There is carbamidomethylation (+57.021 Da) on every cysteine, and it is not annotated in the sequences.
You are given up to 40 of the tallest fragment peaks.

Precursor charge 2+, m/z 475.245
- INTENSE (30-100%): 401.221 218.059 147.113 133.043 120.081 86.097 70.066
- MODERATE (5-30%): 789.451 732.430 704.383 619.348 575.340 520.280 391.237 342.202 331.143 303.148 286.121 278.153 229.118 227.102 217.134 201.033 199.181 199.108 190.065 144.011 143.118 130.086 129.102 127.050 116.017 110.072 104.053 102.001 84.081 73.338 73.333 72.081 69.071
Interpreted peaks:
- 147.11: y1+ +K
- 278.15: y2+ +M
- 391.24: y3+ +I
- 520.28: y4+ +E
- 619.35: y5+ +V
- 732.43: y6+ +I
- 789.45: y7+ +G
- 218.06: b2+ +CG
- 331.14: b3+ +I
- 129.10: y1-H2O+
- 130.09: y1-NH3+
- 133.04: a1+
- 190.07: a2+
- 303.15: a3+
- 229.12: internal VE
- 342.20: internal IVE
- 72.08: immonium V
- 84.08: immonium K-NH3
- 86.10: immonium L/I
- 104.05: immonium M
Possible identities:
#1 CGIVEIMK | almost certain, 99%
Formula: C40H72N10O12S2
Theoretical neutral mass: 948.4773 Da
Cleavages seen: 7 of 7
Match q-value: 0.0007
Protein: Vitellogenin (NEMVEDRAFT_v1g205229, A7S177)
Measured neutral mass: 948.475 Da

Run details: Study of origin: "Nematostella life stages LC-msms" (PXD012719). Sample source (organism): Nematostella vectensis. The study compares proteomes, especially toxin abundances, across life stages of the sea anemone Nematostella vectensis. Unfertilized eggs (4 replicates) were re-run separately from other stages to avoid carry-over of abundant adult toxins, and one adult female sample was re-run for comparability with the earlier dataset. Enzymatic digestion was performed using trypsin. Which instrument and fragmentation? Q Exactive and HCD.